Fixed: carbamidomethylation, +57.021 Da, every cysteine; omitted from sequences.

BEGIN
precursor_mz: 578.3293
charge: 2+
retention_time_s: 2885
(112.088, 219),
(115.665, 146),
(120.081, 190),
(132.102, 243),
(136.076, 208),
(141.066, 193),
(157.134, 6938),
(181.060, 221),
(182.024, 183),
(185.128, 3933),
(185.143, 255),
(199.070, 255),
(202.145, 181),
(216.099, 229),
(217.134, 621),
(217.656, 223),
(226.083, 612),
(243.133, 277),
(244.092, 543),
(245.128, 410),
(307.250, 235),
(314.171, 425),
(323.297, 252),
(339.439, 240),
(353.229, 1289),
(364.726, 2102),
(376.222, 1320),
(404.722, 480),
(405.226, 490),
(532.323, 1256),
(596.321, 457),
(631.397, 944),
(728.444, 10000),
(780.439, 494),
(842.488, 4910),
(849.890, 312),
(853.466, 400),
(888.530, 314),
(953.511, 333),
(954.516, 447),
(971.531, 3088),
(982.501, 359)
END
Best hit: ALENPVRPFL
Match probability: 99%
PTMs: none; Elemental formula: C54H86N14O14; Precursor error: -0.6 ppm; Share of listed intensity explained: 87%; Backbone bonds with an ion: 7 of 9; Source protein: Phosphoglycerate kinase 2 (PGK2, P07205); Location: 200-209; Taxon: Homo sapiens; Precursor neutral mass: 1154.644 Da; Order not fixed by the main ion series: A1-L2, P8-F9
Fragment matches:
- y1, 132.102
- y3, 376.222
- y4, 532.323
- y5, 631.397
- y6, 728.444
- y6 2+, 364.726
- y7, 842.488
- y8, 971.531
- b2, 185.128
- b3, 314.171
- b7, 780.439
- a2, 157.134
- int EN-CO, 216.099
- int PF-CO, 217.134
- int EN-H2O, 226.083
- int LE, 243.133
- int EN, 244.092
- int PF, 245.128
- int PVR, 353.229
- R-NH3 immonium, 112.088
- F immonium, 120.081

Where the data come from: This one is from Homo sapiens. Fragmentation was carried out by HCD.